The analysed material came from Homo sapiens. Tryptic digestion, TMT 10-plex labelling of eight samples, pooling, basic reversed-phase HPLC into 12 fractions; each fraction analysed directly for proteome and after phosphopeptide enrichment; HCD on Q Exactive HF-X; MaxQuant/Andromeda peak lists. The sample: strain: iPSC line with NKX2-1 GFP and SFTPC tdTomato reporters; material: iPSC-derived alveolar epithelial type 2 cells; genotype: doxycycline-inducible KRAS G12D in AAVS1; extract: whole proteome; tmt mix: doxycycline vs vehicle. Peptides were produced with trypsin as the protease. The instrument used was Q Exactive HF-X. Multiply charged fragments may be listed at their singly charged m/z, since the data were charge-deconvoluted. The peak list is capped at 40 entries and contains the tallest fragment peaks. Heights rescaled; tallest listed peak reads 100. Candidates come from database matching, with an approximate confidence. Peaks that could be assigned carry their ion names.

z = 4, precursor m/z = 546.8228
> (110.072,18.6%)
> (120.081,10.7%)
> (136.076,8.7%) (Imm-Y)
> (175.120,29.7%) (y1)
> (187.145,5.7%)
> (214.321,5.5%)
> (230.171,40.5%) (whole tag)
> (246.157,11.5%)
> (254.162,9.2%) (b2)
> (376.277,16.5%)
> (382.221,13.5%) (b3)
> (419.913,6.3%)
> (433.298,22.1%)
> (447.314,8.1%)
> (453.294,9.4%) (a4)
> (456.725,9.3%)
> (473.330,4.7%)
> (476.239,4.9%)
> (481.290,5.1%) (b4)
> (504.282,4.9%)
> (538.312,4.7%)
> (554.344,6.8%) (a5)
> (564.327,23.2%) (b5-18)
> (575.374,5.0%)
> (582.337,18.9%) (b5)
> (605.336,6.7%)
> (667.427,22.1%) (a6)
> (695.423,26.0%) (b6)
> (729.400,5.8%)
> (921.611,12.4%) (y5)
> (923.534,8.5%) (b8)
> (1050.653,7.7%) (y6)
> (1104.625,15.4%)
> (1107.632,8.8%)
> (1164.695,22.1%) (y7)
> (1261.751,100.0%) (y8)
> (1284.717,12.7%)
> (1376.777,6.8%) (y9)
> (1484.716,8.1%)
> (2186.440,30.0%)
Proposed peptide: RPQVTLLDPNEK[TMT6plex]YLLR
Confidence in the match: near certain
Chemical formula: C96[13C]4H167N26[15N]O27
Precursor mass error: -0.4 ppm
Matched intensity: 62%
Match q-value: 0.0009
Protein: NADH-cytochrome b5 reductase 1 (CYB5R1, Q9UHQ9)
Protein's organism: Homo sapiens
Measured neutral mass: 2183.262 Da
Order taken from the database: R1-P2, K12-L15